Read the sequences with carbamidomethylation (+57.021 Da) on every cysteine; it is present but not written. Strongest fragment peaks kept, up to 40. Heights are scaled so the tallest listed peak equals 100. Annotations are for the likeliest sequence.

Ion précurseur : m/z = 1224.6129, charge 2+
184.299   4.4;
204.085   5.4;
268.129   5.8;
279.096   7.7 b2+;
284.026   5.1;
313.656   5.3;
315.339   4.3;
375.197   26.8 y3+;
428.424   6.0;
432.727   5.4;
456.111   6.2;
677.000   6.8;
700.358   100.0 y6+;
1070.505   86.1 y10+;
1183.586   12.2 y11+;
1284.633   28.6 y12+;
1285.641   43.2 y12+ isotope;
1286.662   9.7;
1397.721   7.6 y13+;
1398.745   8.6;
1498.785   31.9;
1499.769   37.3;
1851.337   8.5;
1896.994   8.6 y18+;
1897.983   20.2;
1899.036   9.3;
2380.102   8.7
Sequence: YDVSSPSTITITLPGTDPLDAER, good, 90%
Modified residues: none | Calculated mass: 2447.2068 Da | Precursor mass error: +1.8 ppm | Source protein: Transmembrane protein 115 (MEDL_11349, A0A8S3QI62) | Organism: Mytilus edulis | Order taken from the database: Y1-D2, V3-S5, P6-T10, P14-D17, P18-D20, A21-R23

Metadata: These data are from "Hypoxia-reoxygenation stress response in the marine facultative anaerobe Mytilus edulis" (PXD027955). Origin (species): Mytilus edulis. Experimental condition: material: digestive gland mitochondria; extract: phosphoprotein enrichment; treatment: hypoxia-reoxygenation (10 min anoxia, 15 min reoxygenation). The proteins were cleaved with trypsin. MS used: Q Exactive.